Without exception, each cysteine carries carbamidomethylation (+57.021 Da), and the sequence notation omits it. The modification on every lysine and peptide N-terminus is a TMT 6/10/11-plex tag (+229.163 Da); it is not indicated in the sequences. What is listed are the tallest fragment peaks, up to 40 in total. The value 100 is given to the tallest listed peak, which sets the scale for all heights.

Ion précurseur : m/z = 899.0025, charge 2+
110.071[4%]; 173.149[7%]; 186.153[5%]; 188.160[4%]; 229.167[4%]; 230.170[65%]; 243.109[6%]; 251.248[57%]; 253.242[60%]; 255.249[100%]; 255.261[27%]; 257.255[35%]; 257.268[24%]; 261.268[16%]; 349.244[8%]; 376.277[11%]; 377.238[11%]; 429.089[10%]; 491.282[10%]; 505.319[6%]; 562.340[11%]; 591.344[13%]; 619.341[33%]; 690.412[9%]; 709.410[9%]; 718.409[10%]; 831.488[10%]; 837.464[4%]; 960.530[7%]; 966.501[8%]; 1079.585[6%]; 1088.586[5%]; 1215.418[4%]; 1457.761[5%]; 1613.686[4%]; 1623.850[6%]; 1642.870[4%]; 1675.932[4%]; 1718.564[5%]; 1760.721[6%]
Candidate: FNQVLEQFGEK (secure)
Mods: only the fixed ones
Calculated mass: 1795.9874 Da
Precursor neutral mass: 1795.990 Da
Order taken from the database: none
Assignments: 230.170 cleaved tag | 619.341 b3 | 591.344 a3 | 562.340 y3 | 376.277 y1 | 377.238 b1 | 831.488 b5 | 491.282 b2 | 718.409 b4 | 709.410 y4 | 690.412 a4 | 966.501 y6 | 349.244 a1 | 960.530 b6 | 1079.585 y7 | 505.319 y2 | 1088.586 b7 | 837.464 y5

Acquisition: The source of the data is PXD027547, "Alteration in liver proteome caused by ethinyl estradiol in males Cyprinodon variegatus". Source species: Cyprinodon variegatus. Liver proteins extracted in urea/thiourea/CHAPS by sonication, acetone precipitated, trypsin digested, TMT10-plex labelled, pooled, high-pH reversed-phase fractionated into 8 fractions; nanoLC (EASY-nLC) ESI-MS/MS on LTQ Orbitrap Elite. The sample: run type: fraction series; material: liver; sex: male; TMT mix: 5 ethinyl estradiol 100 ng/L pools and 5 solvent control (DMSO) pools; time: 7 days exposure. The peptides come from proteins digested with trypsin. Instrument used: LTQ Orbitrap Elite.